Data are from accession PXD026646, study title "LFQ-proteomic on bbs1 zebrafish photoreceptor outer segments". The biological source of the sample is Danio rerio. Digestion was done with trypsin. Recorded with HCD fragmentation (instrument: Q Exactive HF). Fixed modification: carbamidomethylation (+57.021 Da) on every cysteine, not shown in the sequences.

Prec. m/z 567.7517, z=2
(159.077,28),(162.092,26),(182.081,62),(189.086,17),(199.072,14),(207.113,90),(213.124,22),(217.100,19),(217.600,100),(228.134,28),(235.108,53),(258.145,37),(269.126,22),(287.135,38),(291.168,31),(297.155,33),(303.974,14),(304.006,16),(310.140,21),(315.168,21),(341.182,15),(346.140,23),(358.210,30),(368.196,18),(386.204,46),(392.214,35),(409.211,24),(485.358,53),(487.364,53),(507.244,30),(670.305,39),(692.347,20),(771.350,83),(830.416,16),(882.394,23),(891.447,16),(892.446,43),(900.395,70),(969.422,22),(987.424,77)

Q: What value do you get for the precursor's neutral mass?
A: Taking the proton mass 1.00728 off the m/z and then multiplying by 2 gives 1133.489 Da.

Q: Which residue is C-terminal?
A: Lysine, i.e. K.

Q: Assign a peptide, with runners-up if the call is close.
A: {"FSETYDTSGK": 0.99}

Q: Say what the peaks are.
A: 291.168 = y3+, 392.214 = y4+, 507.244 = y5+, 670.305 = y6+, 771.350 = y7+, 900.395 = y8+, 987.424 = y9+, 235.108 = b2+, 882.394 = y8-H2O+, 969.422 = y9-H2O+, 217.100 = b2-H2O+, 346.140 = b3-H2O+, 207.113 = a2+, 189.086 = int(TS)